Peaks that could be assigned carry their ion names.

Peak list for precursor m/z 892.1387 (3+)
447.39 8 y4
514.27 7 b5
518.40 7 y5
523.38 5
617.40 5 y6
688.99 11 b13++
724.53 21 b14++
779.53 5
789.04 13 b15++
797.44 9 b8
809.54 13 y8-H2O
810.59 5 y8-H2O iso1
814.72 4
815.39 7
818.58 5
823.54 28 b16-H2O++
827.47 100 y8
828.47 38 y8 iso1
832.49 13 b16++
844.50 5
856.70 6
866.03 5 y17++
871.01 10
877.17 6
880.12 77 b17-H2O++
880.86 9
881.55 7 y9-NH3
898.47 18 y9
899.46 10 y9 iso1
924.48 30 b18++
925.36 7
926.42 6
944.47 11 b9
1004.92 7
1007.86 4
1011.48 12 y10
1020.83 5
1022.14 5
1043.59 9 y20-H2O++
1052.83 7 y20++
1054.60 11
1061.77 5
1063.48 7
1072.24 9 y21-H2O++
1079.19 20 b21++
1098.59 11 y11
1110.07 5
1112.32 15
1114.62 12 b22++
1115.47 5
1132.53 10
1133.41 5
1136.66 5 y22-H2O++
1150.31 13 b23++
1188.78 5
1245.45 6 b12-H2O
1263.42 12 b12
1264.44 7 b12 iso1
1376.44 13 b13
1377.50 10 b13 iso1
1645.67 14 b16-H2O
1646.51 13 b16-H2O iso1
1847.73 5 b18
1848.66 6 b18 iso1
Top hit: VLTAEGPEFN[+0.9840]GFLAESIAPLVAATQK [85%]
Modifications: deamidation on N10
Elemental formula: C122H192N28O39
Calculated mass: 2673.3901 Da
Error: +1.5 ppm
Intensity explained: 79%
Precursor neutral mass: 2673.394 Da
Residues whose order the peaks leave open: V1-E5, P7-E8, N10-F12, P19-L20, T24-K26

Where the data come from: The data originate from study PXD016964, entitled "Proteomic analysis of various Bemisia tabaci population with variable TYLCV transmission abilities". Sample origin: Bemisia tabaci. Experimental condition: material: whole adult insects; medium: cotton seedlings. For digestion, trypsin was used. Instrument: LTQ Orbitrap Velos. The fragment scans are low resolution (about ±0.5 m/z).